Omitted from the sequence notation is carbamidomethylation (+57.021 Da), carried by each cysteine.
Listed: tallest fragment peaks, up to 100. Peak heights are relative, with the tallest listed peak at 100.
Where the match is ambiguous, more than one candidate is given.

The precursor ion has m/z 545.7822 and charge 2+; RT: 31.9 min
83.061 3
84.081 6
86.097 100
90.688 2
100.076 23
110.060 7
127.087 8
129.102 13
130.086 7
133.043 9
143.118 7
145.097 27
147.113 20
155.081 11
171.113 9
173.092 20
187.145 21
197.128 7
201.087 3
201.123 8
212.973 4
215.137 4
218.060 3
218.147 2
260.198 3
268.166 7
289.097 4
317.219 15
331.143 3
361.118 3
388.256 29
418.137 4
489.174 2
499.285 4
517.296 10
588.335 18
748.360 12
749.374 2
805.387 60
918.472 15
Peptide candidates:
1. ATLGCAEAGLK	very high
Theoretical neutral mass: 1089.5488 Da
Backbone bonds with an ion: 9 of 10
Residues the ladder does not order: A1-T2
Marked peaks:
84.081 → Imm-K-NH3
86.097 → Imm-L/I
129.102 → y1-H2O
130.086 → y1-NH3
133.043 → Imm-C(cam)
143.118 → int. LG-CO
145.097 → a2
147.113 → y1
155.081 → b2-H2O
171.113 → int. LG
173.092 → b2
187.145 → int. TL-CO
197.128 → int. TL-H2O
201.087 → int. AE
215.137 → int. TL
218.060 → int. GC
260.198 → y2
268.166 → b3-H2O
289.097 → int. GCA
317.219 → y3
331.143 → int. LGC
361.118 → int. CAE
388.256 → y4
418.137 → int. GCAE
499.285 → y5-H2O
517.296 → y5
588.335 → y6
748.360 → y7
805.387 → y8
918.472 → y9

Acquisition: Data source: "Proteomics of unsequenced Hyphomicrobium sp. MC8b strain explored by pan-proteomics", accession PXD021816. The biological material was derived from Hyphomicrobium sp. MC8b. Protein digestion was performed with trypsin. Instrument = Q Exactive HF.